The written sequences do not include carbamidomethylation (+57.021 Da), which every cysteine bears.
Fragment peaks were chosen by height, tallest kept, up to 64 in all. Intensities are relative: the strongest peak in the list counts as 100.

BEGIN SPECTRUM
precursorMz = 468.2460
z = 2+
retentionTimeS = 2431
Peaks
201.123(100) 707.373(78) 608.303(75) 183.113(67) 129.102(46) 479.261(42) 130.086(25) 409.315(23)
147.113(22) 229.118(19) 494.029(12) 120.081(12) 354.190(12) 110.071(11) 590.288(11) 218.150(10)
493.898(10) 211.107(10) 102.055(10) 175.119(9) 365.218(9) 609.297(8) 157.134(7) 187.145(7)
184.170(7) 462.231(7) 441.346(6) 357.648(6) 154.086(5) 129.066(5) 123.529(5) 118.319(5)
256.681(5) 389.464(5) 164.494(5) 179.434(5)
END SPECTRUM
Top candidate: EVVQ[Deamidated]NFAK
Reliability: 98%
Modified residues: deamidation on Q4
Formula: C42H66N10O14
Theoretical neutral mass: 934.4760 Da
Precursor mass error: +1.5 ppm
Intensity explained: 68%
Cleavages seen: 6 of 7
Source protein: Coactosin-like protein (COTL1, Q14019)
Location: 103-110
Residues whose order the peaks leave open: E1-V2
Peak labels:
a1 102.055
F immonium 120.081
y1-H2O 129.102
y1-NH3 130.086
y1 147.113
a2 201.123
b2-H2O 211.107
y2 218.150
b2 229.118
y6^2 354.190
y3 365.218
y4-NH3 462.231
y4 479.261
y5 608.303
y6 707.373

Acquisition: The sample material stems from Homo sapiens. The protein sample was treated with trypsin for digestion. Fragmentation mode: HCD.